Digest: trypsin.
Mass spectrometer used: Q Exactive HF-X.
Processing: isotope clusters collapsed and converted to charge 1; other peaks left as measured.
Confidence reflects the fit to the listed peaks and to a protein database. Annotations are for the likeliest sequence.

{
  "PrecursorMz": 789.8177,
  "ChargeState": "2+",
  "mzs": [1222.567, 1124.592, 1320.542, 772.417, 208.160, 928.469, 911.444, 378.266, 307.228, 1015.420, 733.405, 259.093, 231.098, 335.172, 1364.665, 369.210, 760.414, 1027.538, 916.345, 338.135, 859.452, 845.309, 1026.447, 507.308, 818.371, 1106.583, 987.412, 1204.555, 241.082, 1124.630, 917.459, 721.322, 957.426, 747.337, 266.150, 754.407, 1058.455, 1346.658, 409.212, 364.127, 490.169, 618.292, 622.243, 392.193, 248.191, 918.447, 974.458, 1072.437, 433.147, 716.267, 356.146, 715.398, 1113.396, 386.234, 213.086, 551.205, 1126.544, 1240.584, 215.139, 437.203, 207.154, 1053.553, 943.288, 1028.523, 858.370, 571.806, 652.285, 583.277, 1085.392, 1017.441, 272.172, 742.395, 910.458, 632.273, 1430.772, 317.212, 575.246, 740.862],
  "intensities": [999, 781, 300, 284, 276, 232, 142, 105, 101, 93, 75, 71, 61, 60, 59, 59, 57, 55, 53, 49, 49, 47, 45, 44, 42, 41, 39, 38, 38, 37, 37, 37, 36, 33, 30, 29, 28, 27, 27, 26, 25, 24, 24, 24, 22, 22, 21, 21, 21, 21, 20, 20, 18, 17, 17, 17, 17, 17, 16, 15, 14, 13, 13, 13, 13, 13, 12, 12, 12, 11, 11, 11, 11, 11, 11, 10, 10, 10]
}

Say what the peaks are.
208.160 y2, 231.098 a2, 241.082 b2-H2O, 259.093 b2, 307.228 y3, 338.135 b3-H2O, 356.146 b3, 364.127 internal-PVS(ph), 378.266 y4, 437.203 b4-H2O, 507.308 y5, 583.277 internal-PEEAVG, 715.398 y7-H2O, 733.405 y7, 772.417 y8-H2O, 845.309 b8-H3PO4, 859.452 y9-H3PO4, 943.288 b8, 957.426 y9, 1026.447 y10-H3PO4, 1222.567 y12-H3PO4, 1320.542 y12

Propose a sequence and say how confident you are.
- EEPVS(ph)S(ph)GPEEAVGK(+4) - 0.99

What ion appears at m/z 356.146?
Peak at m/z 356.146, assigned b3: the first 3 residues (EEP), charge 1+.

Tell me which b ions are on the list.
b2, b3 and b8.